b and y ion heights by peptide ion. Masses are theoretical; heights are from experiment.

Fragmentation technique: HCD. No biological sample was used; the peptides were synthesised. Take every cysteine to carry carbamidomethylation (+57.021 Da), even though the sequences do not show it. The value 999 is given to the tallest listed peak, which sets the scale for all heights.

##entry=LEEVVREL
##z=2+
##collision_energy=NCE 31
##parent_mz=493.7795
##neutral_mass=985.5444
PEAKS
132.102, 40 y(1)
243.134, 330 b(2)
372.177, 60 b(3)
417.246, 120 y(3)
516.314, 230 y(4)
615.382, 280 y(5)
726.414, 100 b(6)
744.425, 999 y(6)
855.457, 50 b(7)
873.468, 370 y(7)

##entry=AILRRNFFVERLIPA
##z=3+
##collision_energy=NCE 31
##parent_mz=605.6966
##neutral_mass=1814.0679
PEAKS
185.128, 60 b(2)
187.108, 999 y(2)
300.192, 20 y(3)
305.711, 100 b(5)++
362.732, 110 b(6)++
436.267, 60 b(7)++
509.801, 30 b(8)++
559.335, 30 b(9)++
569.377, 40 y(5)
623.856, 80 b(10)++
681.388, 60 y(11)++
698.420, 70 y(6)
758.449, 20 b(12)++
759.439, 20 y(12)++
797.488, 90 y(7)
814.991, 60 b(13)++
815.981, 30 y(13)++
944.556, 40 y(8)
1091.625, 30 y(9)
1205.668, 20 y(10)

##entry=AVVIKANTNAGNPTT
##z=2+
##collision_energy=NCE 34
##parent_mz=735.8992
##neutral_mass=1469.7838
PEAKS
120.066, 30 y(1)
171.113, 999 b(2)
221.113, 210 y(2)
270.181, 839 b(3)
318.166, 899 y(3)
383.265, 140 b(4)
432.209, 40 y(4)
491.788, 20 b(10)++
511.360, 30 b(5)
560.267, 20 y(6)
582.397, 170 b(6)
601.312, 20 y(12)++
696.440, 60 b(7)
797.488, 20 b(8)
911.531, 30 b(9)
960.438, 20 y(10)
982.568, 30 b(10)
1039.589, 40 b(11)
1088.533, 100 y(11)
1153.632, 300 b(12)
1201.617, 70 y(12)
1300.686, 40 y(13)

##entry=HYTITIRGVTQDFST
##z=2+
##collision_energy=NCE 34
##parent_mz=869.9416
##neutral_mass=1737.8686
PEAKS
120.066, 30 y(1)
207.098, 50 y(2)
301.130, 999 b(2)
402.177, 90 b(3)
443.251, 10 b(7)++
515.261, 20 b(4)
616.309, 20 b(5)
635.849, 20 b(11)++
693.362, 200 b(12)++
766.896, 20 b(13)++
801.412, 20 y(14)++
810.412, 30 b(14)++
885.494, 20 b(7)
1010.490, 30 y(9)
1041.584, 40 b(9)
1123.574, 50 y(10)
1142.632, 20 b(10)
1224.622, 140 y(11)
1270.690, 20 b(11)
1337.706, 160 y(12)
1385.717, 100 b(12)
1438.754, 410 y(13)
1601.817, 180 y(14)

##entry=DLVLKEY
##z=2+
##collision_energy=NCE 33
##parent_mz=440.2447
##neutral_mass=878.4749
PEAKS
182.081, 210 y(1)
229.118, 979 b(2)
311.124, 90 y(2)
326.189, 20 y(5)++
328.187, 140 b(3)
439.219, 999 y(3)
552.303, 629 y(4)
651.371, 360 y(5)
698.408, 50 b(6)

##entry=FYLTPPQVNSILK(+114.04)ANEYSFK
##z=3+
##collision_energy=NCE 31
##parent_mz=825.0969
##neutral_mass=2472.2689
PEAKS
147.113, 10 y(1)
294.181, 30 y(2)
311.139, 300 b(2)
381.213, 40 y(3)
424.223, 90 b(3)
525.271, 60 b(4)
544.277, 40 y(4)
550.772, 10 y(8)++
607.314, 20 y(9)++
673.319, 10 y(5)
787.362, 40 y(6)
858.399, 90 y(7)
926.484, 90 y(15)++
975.010, 999 y(16)++
1025.534, 90 y(17)++
1100.537, 50 y(8)
1213.621, 40 y(9)
1413.737, 20 y(11)
1527.780, 20 y(12)

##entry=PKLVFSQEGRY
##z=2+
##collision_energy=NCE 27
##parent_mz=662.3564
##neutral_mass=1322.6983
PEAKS
182.081, 50 y(1)
226.155, 669 b(2)
339.239, 460 b(3)
395.204, 120 y(3)
438.307, 280 b(4)
524.246, 60 y(4)
571.819, 100 b(10)++
585.376, 110 b(5)
613.830, 340 y(10)++
652.305, 100 y(5)
672.408, 30 b(6)
739.337, 400 y(6)
800.466, 20 b(7)
886.405, 899 y(7)
929.509, 30 b(8)
985.474, 699 y(8)
1098.558, 999 y(9)
1226.653, 50 y(10)

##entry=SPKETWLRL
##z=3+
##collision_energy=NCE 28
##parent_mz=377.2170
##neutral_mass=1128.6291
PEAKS
132.102, 310 y(1)
157.097, 80 b(3)++
185.092, 40 b(2)
288.203, 400 y(2)
313.187, 30 b(3)
365.182, 10 b(6)++
401.287, 999 y(3)
442.230, 70 b(4)
473.279, 80 y(7)++
521.806, 90 y(8)++
543.277, 130 b(5)
587.366, 210 y(4)
688.414, 70 y(5)
729.357, 20 b(6)
817.457, 110 y(6)
945.552, 30 y(7)

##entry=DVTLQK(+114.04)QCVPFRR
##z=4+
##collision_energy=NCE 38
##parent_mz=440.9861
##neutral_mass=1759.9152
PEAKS
175.119, 649 y(1)
215.103, 310 b(2)
288.174, 260 y(4)++
316.150, 70 b(3)
337.708, 100 y(5)++
402.217, 40 y(8)+++
417.724, 410 y(6)++
481.753, 679 y(7)++
575.341, 370 y(4)
602.822, 829 y(8)++
666.851, 999 y(9)++
674.410, 60 y(5)
723.393, 230 y(10)++
834.440, 60 y(6)
962.499, 30 y(7)

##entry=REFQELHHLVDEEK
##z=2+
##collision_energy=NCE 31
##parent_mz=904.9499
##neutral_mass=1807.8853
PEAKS
147.113, 90 y(1)
276.155, 110 y(2)
405.198, 200 y(3)
470.735, 60 b(7)++
520.225, 589 y(4)
539.265, 589 b(8)++
595.807, 579 b(9)++
619.293, 340 y(5)
645.341, 310 b(10)++
690.321, 240 b(5)
702.855, 729 b(11)++
732.377, 360 y(6)
767.376, 569 b(12)++
803.405, 250 b(6)
831.897, 999 b(13)++
869.436, 450 y(7)
940.464, 789 b(7)
1006.495, 210 y(8)
1077.522, 370 b(8)
1119.579, 80 y(9)
1190.607, 330 b(9)
1289.675, 280 b(10)
1404.702, 380 b(11)

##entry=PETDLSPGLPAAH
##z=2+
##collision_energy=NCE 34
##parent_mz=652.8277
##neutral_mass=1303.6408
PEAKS
156.077, 669 y(1)
227.103, 440 b(2)
298.151, 70 y(3)
328.150, 150 b(3)
331.685, 20 y(7)++
395.204, 999 y(4)
443.177, 380 b(4)
508.288, 90 y(5)
556.261, 70 b(5)
565.309, 70 y(6)
643.293, 60 b(6)
662.362, 430 y(7)
749.394, 150 y(8)
797.368, 20 b(8)
862.478, 30 y(9)
910.452, 20 b(9)
977.505, 30 y(10)
1078.553, 70 y(11)
1207.595, 20 y(12)

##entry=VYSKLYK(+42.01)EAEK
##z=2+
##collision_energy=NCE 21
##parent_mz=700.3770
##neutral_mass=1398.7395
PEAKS
147.113, 170 y(1)
263.139, 160 b(2)
276.155, 110 y(2)
347.193, 140 y(3)
350.171, 100 b(3)
476.235, 120 y(4)
478.266, 130 b(4)
525.795, 170 y(8)++
569.311, 999 y(9)++
591.350, 250 b(5)
627.324, 30 b(10)++
646.341, 190 y(5)
650.843, 410 y(10)++
754.413, 120 b(6)
809.404, 559 y(6)
922.488, 490 y(7)
924.519, 100 b(7)
1050.583, 100 y(8)
1053.562, 110 b(8)
1124.599, 90 b(9)
1137.615, 400 y(9)
1253.641, 250 b(10)